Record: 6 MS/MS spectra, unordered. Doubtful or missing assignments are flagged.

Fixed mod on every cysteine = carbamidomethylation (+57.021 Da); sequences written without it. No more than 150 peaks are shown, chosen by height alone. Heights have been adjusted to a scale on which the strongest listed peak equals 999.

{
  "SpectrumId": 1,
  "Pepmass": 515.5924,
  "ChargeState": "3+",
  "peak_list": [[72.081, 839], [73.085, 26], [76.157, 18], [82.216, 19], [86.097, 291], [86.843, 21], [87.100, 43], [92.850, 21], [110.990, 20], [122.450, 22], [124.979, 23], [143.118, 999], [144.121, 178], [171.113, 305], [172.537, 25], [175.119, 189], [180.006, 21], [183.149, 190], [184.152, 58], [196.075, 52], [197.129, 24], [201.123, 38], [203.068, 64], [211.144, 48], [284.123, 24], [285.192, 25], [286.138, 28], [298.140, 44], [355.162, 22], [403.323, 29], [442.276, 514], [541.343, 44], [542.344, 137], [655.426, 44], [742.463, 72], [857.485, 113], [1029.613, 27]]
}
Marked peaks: no assignments
First choice: not identified
Neutral mass: 1543.755 Da

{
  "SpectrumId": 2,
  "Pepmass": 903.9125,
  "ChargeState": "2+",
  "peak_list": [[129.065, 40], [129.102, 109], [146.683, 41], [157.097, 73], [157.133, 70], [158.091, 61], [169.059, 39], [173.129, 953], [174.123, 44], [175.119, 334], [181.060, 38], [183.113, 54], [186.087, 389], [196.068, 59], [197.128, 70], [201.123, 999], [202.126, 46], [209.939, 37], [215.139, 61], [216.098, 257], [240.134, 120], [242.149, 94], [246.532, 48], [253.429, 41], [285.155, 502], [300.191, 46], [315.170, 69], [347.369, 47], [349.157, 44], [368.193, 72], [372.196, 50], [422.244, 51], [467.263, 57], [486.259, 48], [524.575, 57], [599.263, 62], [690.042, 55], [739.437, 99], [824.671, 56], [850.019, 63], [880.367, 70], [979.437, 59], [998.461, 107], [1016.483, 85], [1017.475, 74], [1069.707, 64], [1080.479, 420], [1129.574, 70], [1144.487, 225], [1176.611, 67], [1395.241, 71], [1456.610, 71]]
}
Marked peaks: no assignments
First choice: not identified
Neutral mass: 1805.810 Da

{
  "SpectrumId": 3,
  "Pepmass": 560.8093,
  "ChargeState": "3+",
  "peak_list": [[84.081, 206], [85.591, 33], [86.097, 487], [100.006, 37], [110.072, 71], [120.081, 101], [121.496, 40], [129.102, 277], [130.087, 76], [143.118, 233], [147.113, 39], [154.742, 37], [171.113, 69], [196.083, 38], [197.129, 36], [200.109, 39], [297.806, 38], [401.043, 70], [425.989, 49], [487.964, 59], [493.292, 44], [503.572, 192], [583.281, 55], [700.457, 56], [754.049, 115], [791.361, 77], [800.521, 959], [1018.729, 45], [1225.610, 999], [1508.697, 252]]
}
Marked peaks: no assignments
First choice: no reliable match
Neutral mass: 1679.406 Da

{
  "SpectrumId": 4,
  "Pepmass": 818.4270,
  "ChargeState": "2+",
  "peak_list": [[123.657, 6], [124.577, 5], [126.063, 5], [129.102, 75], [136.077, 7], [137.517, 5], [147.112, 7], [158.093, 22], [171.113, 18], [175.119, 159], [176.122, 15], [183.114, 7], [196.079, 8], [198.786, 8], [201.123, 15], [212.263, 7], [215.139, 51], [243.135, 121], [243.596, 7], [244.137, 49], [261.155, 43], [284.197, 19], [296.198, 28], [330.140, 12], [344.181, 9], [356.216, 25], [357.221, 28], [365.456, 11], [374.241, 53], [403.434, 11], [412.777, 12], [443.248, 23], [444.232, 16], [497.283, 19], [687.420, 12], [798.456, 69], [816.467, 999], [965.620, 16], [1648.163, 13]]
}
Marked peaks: no assignments
First choice: unknown
Neutral mass: 1634.839 Da

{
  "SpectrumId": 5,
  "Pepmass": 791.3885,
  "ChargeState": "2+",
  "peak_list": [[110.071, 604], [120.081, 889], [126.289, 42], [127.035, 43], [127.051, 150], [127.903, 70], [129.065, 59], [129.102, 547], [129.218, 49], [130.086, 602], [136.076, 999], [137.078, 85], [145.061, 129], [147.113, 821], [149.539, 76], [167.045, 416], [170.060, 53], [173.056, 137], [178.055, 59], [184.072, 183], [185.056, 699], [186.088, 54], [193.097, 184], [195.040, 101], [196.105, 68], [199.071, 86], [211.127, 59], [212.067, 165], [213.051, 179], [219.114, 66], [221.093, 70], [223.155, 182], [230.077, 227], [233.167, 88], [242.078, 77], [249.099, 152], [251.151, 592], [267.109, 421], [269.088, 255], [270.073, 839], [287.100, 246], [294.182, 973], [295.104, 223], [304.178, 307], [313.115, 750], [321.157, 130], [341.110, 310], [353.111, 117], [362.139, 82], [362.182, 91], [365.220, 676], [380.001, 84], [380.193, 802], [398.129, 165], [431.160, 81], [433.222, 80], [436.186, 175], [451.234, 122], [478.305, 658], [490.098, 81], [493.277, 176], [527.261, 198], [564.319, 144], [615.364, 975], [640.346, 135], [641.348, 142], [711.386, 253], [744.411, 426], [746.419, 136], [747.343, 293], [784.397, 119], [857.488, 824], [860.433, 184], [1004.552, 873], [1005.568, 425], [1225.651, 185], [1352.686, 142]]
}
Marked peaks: no assignments
First choice: no reliable match
Neutral mass: 1580.762 Da

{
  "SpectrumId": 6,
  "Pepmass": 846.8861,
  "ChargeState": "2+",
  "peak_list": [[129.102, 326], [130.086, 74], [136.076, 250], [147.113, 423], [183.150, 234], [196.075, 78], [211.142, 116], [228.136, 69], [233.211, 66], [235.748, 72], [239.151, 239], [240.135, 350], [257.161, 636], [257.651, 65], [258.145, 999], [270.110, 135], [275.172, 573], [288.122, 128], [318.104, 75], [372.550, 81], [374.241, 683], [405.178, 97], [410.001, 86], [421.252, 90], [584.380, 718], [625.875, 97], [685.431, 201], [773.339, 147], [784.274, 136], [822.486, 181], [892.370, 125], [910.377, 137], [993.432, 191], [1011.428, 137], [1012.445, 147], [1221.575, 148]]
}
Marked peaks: no assignments
First choice: no confident match
Neutral mass: 1691.758 Da

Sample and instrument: The sample is from Mus musculus. The enzyme used for digestion was trypsin. The mass spectrometer used for acquisition was Q Exactive. Where isotope peaks gave a fragment's charge, it was converted to its singly charged m/z.